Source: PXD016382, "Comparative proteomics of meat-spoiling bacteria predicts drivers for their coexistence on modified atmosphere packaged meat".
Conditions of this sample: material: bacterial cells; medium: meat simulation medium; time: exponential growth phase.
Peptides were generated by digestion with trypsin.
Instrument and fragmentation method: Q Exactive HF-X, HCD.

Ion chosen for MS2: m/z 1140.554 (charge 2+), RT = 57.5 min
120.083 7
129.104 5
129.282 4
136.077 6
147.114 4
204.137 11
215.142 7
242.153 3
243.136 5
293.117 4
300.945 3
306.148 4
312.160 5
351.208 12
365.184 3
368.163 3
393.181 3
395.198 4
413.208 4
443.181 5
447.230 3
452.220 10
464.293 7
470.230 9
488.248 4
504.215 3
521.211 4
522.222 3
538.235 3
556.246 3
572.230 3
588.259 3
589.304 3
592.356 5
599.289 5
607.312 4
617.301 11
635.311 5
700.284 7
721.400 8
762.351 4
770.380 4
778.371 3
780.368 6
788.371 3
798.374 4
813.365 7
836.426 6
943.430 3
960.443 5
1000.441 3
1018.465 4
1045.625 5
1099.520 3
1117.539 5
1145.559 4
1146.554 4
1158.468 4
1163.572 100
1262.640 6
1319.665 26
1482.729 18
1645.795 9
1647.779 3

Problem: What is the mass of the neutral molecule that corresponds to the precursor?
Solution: 2279.093 Da [(m/z − 1.00728) × 2].

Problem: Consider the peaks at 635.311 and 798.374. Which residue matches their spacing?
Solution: It works out to 163.063, which fits tyrosine (Y) (residue mass 163.063).

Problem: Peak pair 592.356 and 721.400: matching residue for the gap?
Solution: With a residue mass of 129.043, glutamate (E) matches the gap of 129.044.

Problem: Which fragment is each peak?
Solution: {"y1 +K": 147.114, "y2 +G": 204.137, "y3 +F": 351.208, "y4 +L": 464.293, "y5 +Q": 592.356, "y6 +E": 721.400, "y7 +D": 836.426, "y10 +PTE": 1163.572, "y11 +V": 1262.640, "y12 +G": 1319.665, "y13 +Y": 1482.729, "y14 +Y": 1645.795, "b2 +EL": 243.136, "b6": 635.311, "b7 +Y": 798.374, "b9 +YG": 1018.465, "b10 +V": 1117.539, "y1-H2O": 129.104, "y10-H2O": 1145.559, "y10-NH3": 1146.554, "b3-H2O": 312.160, "b4-H2O": 413.208, "b5-H2O": 470.230, "b6-H2O": 617.301, "b7-H2O": 780.368, "b8-H2O": 943.430, "b10-H2O": 1099.520, "a2": 215.142, "a6": 607.312, "a7": 770.380, "internal-QL": 242.153, "internal-TGF": 306.148, "internal-GFY": 368.163, "internal-STGF": 393.181, "internal-PTED": 443.181, "internal-PTEDE": 572.230, "internal-PTEDEQ": 700.284, "F immonium": 120.083, "Y immonium": 136.077}

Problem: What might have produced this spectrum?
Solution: ELSTGFYYGVPTEDEQLFGK, 0.99

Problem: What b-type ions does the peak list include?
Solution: b2, b6, b7, b9 and b10.